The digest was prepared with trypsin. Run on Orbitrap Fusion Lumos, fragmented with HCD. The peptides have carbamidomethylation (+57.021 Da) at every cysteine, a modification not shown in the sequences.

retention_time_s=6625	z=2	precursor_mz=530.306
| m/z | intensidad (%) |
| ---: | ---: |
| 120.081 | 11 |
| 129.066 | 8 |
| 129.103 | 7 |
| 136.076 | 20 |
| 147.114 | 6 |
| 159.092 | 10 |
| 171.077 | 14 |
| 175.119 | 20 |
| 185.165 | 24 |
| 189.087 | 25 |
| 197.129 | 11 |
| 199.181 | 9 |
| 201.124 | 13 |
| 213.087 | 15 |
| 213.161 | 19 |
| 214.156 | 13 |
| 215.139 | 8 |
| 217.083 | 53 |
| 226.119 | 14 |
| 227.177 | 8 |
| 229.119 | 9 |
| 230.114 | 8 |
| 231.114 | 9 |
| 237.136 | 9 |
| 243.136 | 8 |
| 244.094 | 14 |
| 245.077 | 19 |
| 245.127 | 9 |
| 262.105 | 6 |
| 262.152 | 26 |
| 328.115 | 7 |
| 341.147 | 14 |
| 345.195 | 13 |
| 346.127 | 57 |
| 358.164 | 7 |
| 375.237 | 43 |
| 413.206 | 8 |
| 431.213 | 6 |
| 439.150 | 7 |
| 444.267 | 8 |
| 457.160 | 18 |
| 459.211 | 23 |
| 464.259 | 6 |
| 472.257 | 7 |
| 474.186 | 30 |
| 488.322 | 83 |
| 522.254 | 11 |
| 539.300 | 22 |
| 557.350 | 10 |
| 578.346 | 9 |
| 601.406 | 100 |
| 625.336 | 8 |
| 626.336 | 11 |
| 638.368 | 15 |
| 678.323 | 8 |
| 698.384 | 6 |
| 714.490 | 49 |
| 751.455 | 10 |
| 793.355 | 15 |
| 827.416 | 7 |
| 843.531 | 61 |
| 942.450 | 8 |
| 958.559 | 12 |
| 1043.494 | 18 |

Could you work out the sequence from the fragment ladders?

The precursor sits at m/z 530.306 with charge 2+, so the neutral mass is 1058.597 Da.

The y series is read from the C-terminus and starts from water plus a proton (19.018):
y1 175.119: +156.101 = R
y2 262.152: +87.033 = S
y3 375.237: +113.085 = L/I
y4 488.322: +113.085 = L/I
y5 601.406: +113.084 = L/I
y6 714.490: +113.084 = L/I
y7 843.531: +129.041 = E
y8 958.559: +115.028 = D
Delta mass, final y ion to intact peptide (MH+): 101.05 = T

b ions: N-terminus first, starting mass one proton (1.007):
b2 217.083: +216.076 = possibly D + T, or E + S (order not shown)
b3 346.127: +129.044 = E
b4 459.211: +113.084 = L/I

Peptide match TDELIILSR; calc. mass 1058.597 Da. The masses do not tell L from I, so that choice is not read from the ladders.

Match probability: 0.99
Peak identities:
mz,ion
175.119,y(1)+
189.087,a(2)+
199.181,internal LI-CO
201.124,internal LS
215.139,internal EL-CO
217.083,b(2)+
227.177,internal LI
243.136,internal EL
245.077,internal DE
245.127,y(2)-NH3+
262.152,y(2)+
328.115,b(3)-H2O+
346.127,b(3)+
358.164,internal DEL
375.237,y(3)+
431.213,a(4)+
459.211,b(4)+
488.322,y(4)+
601.406,y(5)+
714.490,y(6)+
843.531,y(7)+
958.559,y(8)+